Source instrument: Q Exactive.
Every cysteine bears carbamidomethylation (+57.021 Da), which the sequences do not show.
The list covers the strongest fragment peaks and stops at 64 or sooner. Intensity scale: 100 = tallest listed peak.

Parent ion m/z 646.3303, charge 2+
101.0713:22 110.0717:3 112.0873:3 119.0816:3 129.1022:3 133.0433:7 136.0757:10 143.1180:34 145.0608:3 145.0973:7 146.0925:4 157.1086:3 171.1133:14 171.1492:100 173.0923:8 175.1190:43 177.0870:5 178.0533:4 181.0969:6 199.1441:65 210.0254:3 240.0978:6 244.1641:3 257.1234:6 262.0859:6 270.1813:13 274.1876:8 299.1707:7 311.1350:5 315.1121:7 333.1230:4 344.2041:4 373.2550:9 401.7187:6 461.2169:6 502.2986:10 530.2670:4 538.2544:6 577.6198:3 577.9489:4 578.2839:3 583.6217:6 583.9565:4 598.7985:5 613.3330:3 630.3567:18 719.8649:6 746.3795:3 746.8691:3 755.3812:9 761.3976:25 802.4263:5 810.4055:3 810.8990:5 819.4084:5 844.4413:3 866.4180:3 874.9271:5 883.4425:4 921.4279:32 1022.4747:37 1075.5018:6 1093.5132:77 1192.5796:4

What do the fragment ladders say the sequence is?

The precursor appears at m/z 646.3303 with charge 2+; its neutral mass is 1290.646 Da.

y series from the C-terminal end, starting value H2O + H+ (19.018):
y1 175.1190: +156.1012 = R
y2 274.1876: +99.0686 = V
y3 373.2550: +99.0674 = V
y4 502.2986: +129.0436 = E
y5 630.3567: +128.0581 = Q
y6 761.3976: +131.0409 = M
y7 921.4279: +160.0303 = C(+57.02)
y8 1022.4747: +101.0468 = T
y9 1093.5132: +71.0385 = A
y10 1192.5796: +99.0664 = V
Remaining mass between the last y ion and MH+: 99.07 = V

The b series is read from the N-terminus and starts from a proton (1.007):
b2 199.1441: +198.1368 = maybe V + V
b3 270.1813: +71.0372 = A

VVATCMQEVVR matches; calculated mass 1290.642 Da.

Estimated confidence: high
Peak labels:
m/z 175.12: y1
m/z 274.19: y2
m/z 373.26: y3
m/z 502.30: y4
m/z 630.36: y5
m/z 761.40: y6
m/z 921.43: y7
m/z 461.22: y7++
m/z 1022.47: y8
m/z 1093.51: y9
m/z 1192.58: y10
m/z 199.14: b2
m/z 270.18: b3
m/z 157.11: y1-H2O
m/z 613.33: y5-NH3
m/z 1075.50: y9-H2O
m/z 538.25: y9-H2O++
m/z 171.15: a2
m/z 143.12: internal VA-CO
m/z 145.10: internal AT-CO
m/z 171.11: internal VA
m/z 173.09: internal AT
m/z 262.09: internal TC
m/z 315.11: internal ATC-H2O
m/z 333.12: internal ATC
m/z 101.07: imm Q
m/z 112.09: imm R-NH3
m/z 133.04: imm C(cam)